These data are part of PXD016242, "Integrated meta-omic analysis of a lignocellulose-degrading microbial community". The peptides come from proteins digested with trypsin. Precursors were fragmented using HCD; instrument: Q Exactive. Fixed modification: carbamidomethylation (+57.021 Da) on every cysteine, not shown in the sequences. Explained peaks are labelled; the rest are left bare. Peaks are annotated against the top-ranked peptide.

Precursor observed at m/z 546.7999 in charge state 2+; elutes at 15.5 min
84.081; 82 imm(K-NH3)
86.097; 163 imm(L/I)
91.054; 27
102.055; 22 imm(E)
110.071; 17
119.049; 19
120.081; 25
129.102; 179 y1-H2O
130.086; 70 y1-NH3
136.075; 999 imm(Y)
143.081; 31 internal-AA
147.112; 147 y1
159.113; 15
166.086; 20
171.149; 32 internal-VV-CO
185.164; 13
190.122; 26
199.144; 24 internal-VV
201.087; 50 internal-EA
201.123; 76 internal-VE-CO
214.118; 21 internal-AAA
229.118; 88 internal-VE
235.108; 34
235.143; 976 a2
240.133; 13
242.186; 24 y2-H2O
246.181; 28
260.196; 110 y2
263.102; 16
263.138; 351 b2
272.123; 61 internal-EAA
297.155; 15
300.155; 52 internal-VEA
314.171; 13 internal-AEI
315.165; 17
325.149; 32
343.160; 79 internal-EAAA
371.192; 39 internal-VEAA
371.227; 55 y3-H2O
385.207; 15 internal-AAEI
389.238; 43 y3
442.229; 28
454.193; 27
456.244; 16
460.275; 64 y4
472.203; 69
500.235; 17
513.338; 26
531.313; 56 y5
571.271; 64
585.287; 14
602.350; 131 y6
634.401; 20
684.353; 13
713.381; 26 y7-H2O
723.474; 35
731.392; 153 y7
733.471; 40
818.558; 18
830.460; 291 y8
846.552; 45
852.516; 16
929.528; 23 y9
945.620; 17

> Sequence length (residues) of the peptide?
Length: 10 residues.

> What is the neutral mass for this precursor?
Taking the proton mass 1.00728 off the m/z and then multiplying by 2 gives 1091.585 Da.

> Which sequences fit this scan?
YVVEAAAEIK (confidence 99%)

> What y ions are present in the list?
y1, y2, y3, y4, y5, y6, y7, y8 and y9.

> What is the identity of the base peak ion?
The m/z 136.075 peak is imm(Y), meaning the immonium ion of tyrosine.

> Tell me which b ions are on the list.
b2.